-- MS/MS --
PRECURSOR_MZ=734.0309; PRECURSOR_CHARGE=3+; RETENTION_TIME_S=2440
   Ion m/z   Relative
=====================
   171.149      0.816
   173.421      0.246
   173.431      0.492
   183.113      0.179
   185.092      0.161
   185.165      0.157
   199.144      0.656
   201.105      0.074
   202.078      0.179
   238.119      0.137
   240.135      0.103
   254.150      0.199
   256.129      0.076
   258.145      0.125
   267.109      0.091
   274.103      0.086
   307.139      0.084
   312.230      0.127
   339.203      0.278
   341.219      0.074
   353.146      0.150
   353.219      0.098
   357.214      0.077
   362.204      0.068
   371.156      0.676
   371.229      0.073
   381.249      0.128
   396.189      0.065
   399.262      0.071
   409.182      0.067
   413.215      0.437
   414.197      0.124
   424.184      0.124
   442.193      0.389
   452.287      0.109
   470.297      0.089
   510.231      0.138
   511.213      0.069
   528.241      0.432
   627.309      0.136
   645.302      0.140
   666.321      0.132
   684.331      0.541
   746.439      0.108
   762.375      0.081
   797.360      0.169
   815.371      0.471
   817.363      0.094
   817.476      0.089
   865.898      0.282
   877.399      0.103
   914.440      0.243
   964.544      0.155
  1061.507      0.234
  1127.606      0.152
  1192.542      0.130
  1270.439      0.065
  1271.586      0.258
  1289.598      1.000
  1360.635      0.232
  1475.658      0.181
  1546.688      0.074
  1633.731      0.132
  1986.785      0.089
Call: VVISAPSADAPMFVMGVN(deam)HEK
Reliability: 90%
Molecular formula: C97H154N24O30S2
Calculated monoisotopic mass: 2199.0704 Da
Precursor error: +0.2 ppm
Matched intensity: 73%
Bond coverage: 17 of 20
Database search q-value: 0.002
Observed mass: 2199.071 Da
Residues the ladder does not order: H19-K21
Ions assigned: a2 = 171.149, internal-PS = 185.092, b2 = 199.144, internal-SAP-H2O = 238.119, internal-SAP = 256.129, y2-H2O = 258.145, internal-HE = 267.109, internal-SAD = 274.103, b3 = 312.230, internal-PSAD = 371.156, internal-VISA = 371.229, b4-H2O = 381.249, y3-NH3 = 396.189, b4 = 399.262, internal-GVN(deam)H = 409.182, y3 = 413.215, internal-PSADA = 442.193, b5-H2O = 452.287, b5 = 470.297, y4-H2O = 510.231, y4-NH3 = 511.213, y4 = 528.241, y5 = 627.309, y11^2 = 645.302, y6-H2O = 666.321, y6 = 684.331, y7-H2O = 797.360, y7 = 815.371, y15^2 = 817.363, y16^2 = 865.898, y8 = 914.440, y9 = 1061.507, y10 = 1192.542, y11-H2O = 1271.586, y11 = 1289.598, y12 = 1360.635, y13 = 1475.658, y14 = 1546.688, y15 = 1633.731

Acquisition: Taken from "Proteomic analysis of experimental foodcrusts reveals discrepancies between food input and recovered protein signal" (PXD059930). Salmon, beef fat and beetroot were mixed in 20% steps (21 mixtures), cooked repeatedly in ceramic vessels and the charred foodcrust was sampled after the 1st, 5th and 9th cooking and after 52 days of burial. Proteomics tested how well the recovered proteins reflect the food input. This deposit holds a few food reference runs and a foodcrust run. The protein sample was treated with trypsin for digestion. Spectra were recorded on Orbitrap Fusion using HCD fragmentation.